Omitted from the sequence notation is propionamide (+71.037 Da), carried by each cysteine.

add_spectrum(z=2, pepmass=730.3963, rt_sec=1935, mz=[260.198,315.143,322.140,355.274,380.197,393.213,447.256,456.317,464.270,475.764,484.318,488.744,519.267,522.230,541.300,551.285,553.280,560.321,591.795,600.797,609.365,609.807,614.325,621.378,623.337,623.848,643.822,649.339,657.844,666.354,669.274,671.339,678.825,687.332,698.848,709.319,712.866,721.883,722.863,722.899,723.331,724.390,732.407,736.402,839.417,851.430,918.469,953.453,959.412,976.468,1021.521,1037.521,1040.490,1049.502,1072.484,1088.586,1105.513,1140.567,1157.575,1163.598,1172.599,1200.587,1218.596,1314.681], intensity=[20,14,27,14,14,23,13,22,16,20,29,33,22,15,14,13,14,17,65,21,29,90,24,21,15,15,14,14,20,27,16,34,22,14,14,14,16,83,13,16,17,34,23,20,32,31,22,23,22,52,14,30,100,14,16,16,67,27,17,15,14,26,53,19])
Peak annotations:
ion	m/z
y2	260.198
y5	609.365
y6	724.390
y7	839.417
y8	976.468
y8++	488.744
y9	1105.513
y10	1218.596
y10++	609.807
y11++	666.354
b3	355.274
b4	484.318
b5	621.378
b6	736.402
b7	851.430
b9	1037.521
b9++	519.267
b10	1200.587
b10++	600.797
y11-NH3	1314.681
y11-NH3++	657.844
b10-H2O++	591.795
a4	456.317
a10	1172.599
precursor-NH3++	721.883
int(LEH)	380.197
Putative IDs:
#1 KILEHDDVSYLK (secure)
Molecular formula: C66H106N16O21 | Calculated mass: 1458.7718 Da | Share of listed intensity explained: 54% | Backbone bonds with an ion: 9 of 11 | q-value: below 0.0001 | Protein: Ganglioside-induced differentiation-associated protein 1-like 1 (GDAP1L1, Q96MZ0) | Location: 217-228 | Protein's organism: Homo sapiens | Precursor neutral mass: 1458.778 Da | Termini: one end was not made by the enzyme | Order not fixed by the main ion series: V8-S9, L11-K12

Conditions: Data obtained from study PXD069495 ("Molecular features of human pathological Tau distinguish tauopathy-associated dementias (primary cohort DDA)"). Taxon: Homo sapiens. Recorded for this sample: material: cerebral cortex; clinical group: chronic traumatic encephalopathy; extract: sarkosyl-insoluble fraction. Peptides were generated by digestion with trypsin. The mass spectrometer used for acquisition was timsTOF Pro.